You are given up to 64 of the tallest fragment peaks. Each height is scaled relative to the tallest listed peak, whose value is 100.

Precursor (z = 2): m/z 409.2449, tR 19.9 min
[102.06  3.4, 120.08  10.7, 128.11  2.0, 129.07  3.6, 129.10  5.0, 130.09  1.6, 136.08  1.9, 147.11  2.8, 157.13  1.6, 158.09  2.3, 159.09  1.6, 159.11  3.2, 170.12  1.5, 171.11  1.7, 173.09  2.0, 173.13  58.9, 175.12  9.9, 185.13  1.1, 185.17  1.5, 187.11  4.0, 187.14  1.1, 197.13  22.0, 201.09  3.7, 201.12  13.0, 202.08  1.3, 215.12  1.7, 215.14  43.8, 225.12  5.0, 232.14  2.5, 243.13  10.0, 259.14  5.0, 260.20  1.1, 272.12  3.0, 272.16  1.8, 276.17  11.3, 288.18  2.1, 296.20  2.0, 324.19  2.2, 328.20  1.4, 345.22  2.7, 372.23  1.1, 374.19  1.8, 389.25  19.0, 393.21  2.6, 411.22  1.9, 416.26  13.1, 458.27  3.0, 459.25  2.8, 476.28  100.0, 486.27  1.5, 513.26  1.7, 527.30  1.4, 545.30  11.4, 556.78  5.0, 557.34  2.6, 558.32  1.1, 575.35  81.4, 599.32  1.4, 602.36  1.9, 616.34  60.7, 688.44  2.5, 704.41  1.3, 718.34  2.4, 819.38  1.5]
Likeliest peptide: EIVSLTR
Match confidence: 0.99
Mods: none | Share of listed intensity explained: 67% | Source protein: Sugar-phosphate isomerase, RpiB/LacA/LacB family (Celly_1312, F0RH99) | Residues: 90-96 | Protein's organism: Cellulophaga lytica | Measured neutral mass: 816.475 Da
Annotation: a1 102.06; y1-NH3 158.09; int VS-CO 159.11; int SL-CO 173.13; y1 175.12; int VS 187.11; int SL 201.12; a2 215.14; b2-H2O 225.12; b2 243.13; y2-NH3 259.14; y2 276.17; y5^2 288.18; b3-H2O 324.19; y3-NH3 372.23; y3 389.25; b4-H2O 411.22; y4-H2O 458.27; y4-NH3 459.25; y4 476.28; y5-H2O 557.34; y5-NH3 558.32; y5 575.35; y6 688.44

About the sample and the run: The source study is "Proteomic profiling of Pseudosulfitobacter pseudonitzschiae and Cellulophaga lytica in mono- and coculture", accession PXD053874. Species in the dataset: Cellulophaga lytica and Pseudosulfitobacter pseudonitzschiae. The proteins had been digested by trypsin. Mass spectrometer Orbitrap Exploris 480, fragmentation HCD.